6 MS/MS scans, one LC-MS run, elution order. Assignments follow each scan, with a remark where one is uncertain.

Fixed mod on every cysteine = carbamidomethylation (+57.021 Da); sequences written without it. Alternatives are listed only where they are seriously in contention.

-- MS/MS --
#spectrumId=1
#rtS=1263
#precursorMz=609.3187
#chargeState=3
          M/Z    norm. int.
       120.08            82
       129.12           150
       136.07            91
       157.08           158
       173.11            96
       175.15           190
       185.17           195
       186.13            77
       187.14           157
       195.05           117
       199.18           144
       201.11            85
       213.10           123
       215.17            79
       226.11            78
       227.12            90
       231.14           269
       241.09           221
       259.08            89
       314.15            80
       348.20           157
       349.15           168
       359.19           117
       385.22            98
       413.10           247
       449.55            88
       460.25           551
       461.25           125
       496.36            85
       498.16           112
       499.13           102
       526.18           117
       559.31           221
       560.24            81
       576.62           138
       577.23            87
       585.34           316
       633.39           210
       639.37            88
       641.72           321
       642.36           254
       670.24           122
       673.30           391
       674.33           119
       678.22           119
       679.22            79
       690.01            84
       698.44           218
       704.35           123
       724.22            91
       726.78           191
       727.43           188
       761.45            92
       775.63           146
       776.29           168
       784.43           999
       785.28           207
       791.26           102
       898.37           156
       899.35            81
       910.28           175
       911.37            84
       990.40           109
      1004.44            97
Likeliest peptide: EEN[+0.9840]GLIRDPQNVTALR (strong)
Modifications: deamidation on N3
Theoretical neutral mass: 1824.9330 Da
Precursor neutral mass: 1824.934 Da
Fragment annotation:
y1-H2O	157.08
y1	175.15
a2 or y4++	231.14
b2-H2O	241.09
b2	259.08
y3	359.19
b4-H2O	413.10
y4	460.25
y4 iso1	461.25
b5-H2O	526.18
y5	559.31
y5 iso1	560.24
b10++	577.23
y10++	585.34
y11++	641.72
y6	673.30
y6 iso1	674.33
y12++	698.44
y13++	726.78
y14++	784.43
y8	898.37
y8 iso1	899.35

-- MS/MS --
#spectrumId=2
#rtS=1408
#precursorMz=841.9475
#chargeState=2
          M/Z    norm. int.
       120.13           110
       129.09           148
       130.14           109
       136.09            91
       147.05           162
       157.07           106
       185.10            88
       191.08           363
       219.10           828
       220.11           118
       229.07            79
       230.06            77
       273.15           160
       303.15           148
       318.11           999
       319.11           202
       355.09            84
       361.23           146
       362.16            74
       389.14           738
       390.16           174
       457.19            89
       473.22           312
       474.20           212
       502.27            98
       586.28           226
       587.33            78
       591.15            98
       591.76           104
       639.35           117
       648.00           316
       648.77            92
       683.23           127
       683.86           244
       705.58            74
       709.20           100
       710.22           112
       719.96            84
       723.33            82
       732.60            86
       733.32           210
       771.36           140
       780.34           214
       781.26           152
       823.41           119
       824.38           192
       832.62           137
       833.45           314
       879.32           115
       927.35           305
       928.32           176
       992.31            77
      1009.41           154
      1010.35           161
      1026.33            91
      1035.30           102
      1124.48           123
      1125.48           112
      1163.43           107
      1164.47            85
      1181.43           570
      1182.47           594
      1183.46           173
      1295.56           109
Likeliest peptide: AFVAIGDNN[+0.9840]GHIGLGVK (strong) / AFVAIGDN[+0.9840]NGHIGLGVK (very weak)
Modifications: deamidation on N9
Theoretical neutral mass: 1681.8788 Da
Protein's organism: Drosophila melanogaster
Precursor neutral mass: 1681.880 Da
Fragment annotation (best match):
imm. F	120.13
y1-H2O	129.09
y1	147.05
a2	191.08
b2	219.10
y2-NH3	229.07
y3	303.15
b3	318.11
a4	361.23
b4	389.14
b4 iso1	390.16
y5	473.22
b5	502.27
y6	586.28
y6 iso1	587.33
y12++	591.15
y13++	648.00
y14++	683.23
y7	723.33
b8-NH3	771.36
y8	780.34
y10-NH3	992.31
y10	1009.41
y11	1124.48
y12	1181.43
a12	1182.47

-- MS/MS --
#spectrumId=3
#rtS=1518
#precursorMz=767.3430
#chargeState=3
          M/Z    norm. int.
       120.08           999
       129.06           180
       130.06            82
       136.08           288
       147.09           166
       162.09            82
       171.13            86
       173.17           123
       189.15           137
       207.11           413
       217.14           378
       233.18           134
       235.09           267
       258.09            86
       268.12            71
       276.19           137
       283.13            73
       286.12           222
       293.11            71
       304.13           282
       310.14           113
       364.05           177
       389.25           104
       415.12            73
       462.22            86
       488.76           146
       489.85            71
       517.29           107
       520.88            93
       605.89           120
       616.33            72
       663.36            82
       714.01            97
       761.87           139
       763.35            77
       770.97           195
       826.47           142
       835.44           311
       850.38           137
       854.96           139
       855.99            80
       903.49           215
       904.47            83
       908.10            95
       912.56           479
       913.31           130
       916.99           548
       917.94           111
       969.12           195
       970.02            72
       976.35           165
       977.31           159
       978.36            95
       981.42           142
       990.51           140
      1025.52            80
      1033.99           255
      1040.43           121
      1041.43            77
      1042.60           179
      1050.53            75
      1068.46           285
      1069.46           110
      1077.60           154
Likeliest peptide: TDFIN[+0.9840]GELYKEEEEYEYK (strong)
Modifications: deamidation on N5
Theoretical neutral mass: 2299.0056 Da
Protein's organism: Drosophila melanogaster
Precursor neutral mass: 2299.007 Da
Fragment annotation:
imm. F	120.08
y1-H2O	129.06
imm. Y	136.08
y1	147.09
a2	189.15
b2	217.14
y2-NH3	293.11
y2	310.14
b3	364.05
y11++	761.87
y12++	826.47
y13++	854.96
y14++	912.56
y15++	969.12
y16++	1042.60
b17-H2O++	1068.46
b17++	1077.60

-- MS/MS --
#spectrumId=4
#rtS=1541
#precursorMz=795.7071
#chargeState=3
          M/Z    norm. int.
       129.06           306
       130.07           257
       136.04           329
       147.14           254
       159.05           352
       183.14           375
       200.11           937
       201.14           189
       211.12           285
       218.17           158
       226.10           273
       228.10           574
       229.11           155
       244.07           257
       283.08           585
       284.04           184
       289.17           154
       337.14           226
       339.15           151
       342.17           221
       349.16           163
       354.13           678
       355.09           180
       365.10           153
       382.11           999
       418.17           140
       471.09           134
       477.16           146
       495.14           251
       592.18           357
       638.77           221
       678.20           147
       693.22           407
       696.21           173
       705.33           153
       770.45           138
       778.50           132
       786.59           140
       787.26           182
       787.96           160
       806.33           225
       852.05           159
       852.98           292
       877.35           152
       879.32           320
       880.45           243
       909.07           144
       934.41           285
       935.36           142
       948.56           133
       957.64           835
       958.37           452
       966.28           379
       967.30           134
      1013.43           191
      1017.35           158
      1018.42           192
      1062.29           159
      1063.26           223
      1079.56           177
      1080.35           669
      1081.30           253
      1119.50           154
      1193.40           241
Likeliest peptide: NLNEPLMTYQ[+0.9840]YHSDFIEAAK (moderate)
Precursor neutral mass: 2384.099 Da
Fragment annotation:
y1-H2O	129.06
imm. Y	136.04
y1	147.14
a2 or y2-H2O	200.11
b2-NH3	211.12
y2	218.17
b2	228.10
y3	289.17
b3	342.17
y4	418.17
b4	471.09
y6	678.20
y13++	787.26
y14++	852.98
y16++	958.37
y9	1017.35
y18++	1079.56

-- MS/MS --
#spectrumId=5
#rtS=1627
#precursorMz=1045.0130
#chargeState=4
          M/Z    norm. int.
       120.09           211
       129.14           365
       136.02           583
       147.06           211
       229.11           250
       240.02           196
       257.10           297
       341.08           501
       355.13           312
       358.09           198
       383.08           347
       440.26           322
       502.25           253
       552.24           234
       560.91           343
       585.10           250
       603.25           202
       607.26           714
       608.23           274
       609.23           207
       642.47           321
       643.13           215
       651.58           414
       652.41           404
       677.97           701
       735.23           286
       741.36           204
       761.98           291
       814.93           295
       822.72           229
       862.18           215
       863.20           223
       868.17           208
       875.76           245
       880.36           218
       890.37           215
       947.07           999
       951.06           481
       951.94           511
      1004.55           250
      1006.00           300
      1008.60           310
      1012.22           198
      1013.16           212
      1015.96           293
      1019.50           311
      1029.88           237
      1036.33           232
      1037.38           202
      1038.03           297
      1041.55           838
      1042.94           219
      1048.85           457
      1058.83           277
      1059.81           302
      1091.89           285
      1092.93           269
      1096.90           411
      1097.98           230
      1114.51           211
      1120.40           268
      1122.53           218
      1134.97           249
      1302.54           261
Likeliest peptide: QQTFPASHLQYAPAPMPYYQYQYVPTLQQQPPHTR via the M+2 peak (strong)
Modifications: none
Theoretical neutral mass: 4174.0160 Da
Protein's organism: Drosophila melanogaster
Precursor neutral mass: 4176.023 Da (M+2 peak)
Fragment annotation:
imm. F	120.09
imm. Y	136.02
a2	229.11
b2-NH3	240.02
b2	257.10
b3	358.09
y10++	603.25
y5	607.26
y5 iso1	608.23
b11++	651.58
y6 or b13++	735.23
b8-NH3	880.36
b18-H2O++	1006.00
b19++	1096.90
y11	1302.54

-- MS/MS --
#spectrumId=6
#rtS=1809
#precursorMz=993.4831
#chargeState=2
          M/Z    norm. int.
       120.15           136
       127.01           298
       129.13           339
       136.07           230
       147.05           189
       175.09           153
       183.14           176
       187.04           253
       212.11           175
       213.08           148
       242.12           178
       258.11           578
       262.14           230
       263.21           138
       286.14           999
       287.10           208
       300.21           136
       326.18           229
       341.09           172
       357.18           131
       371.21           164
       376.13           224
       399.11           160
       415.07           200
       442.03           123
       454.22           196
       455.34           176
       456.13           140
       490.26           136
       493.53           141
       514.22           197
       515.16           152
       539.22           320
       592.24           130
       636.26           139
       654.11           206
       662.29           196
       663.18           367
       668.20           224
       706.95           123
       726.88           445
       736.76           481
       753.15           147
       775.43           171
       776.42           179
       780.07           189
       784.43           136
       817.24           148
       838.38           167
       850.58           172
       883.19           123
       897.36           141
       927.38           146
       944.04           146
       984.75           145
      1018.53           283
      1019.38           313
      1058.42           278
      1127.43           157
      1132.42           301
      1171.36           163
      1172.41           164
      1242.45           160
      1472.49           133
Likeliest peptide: VWLDPNEINEIAN[+0.9840]TNSR (moderate) / VWLDPNEINEIANTN[+0.9840]SR (very weak)
Protein's organism: Drosophila melanogaster
Precursor neutral mass: 1984.952 Da
Fragment annotation (best match):
y1	175.09
a2	258.11
y2	262.14
b2	286.14
a3	371.21
y3	376.13
b3	399.11
b4	514.22
y5	592.24
y6	663.18
y13++	736.76
y7	776.42
y16++	944.04
y9	1019.38
y10	1132.42

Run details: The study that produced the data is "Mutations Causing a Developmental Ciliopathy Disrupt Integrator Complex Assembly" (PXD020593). Species listed for the study: Drosophila melanogaster and Homo sapiens. Sample conditions: strain: S2. The digestion used trypsin. Mass spectrometer used: Orbitrap Fusion. Fragment m/z values are accurate only to about 0.5.